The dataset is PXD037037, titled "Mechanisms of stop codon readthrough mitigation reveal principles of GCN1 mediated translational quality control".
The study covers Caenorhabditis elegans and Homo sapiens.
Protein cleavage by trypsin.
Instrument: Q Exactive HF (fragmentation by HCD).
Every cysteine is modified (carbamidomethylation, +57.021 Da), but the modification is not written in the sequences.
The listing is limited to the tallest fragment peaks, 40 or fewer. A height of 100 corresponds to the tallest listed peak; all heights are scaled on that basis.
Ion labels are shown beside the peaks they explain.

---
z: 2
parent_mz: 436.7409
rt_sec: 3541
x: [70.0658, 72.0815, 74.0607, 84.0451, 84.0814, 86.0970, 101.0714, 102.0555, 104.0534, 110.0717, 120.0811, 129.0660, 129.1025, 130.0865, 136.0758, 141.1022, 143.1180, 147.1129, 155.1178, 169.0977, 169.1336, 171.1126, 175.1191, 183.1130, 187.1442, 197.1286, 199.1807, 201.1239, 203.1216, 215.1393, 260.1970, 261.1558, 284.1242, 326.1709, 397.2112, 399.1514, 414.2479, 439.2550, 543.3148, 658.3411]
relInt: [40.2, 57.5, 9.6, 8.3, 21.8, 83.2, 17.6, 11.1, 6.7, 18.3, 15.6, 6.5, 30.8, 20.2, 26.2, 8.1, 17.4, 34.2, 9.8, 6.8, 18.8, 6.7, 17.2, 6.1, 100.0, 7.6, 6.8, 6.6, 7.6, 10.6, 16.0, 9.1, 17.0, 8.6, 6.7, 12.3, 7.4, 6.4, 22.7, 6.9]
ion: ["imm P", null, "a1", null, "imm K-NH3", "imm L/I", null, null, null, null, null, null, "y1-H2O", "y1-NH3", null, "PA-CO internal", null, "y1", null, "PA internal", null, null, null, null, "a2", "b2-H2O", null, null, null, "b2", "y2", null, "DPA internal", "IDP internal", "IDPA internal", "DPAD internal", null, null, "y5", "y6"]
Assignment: TIDPADLK
Match confidence: 0.98
Other contenders: nothing close
Modifications: none
Formula: C38H65N9O14
Error: +2.5 ppm
Backbone bonds with an ion: 4 of 7
Protein match: p-GlycoProtein related (pgp-7, Q22655)
Residues: 82-89
Species: Caenorhabditis elegans
Residues whose order the peaks leave open: T1-I2, P4-D6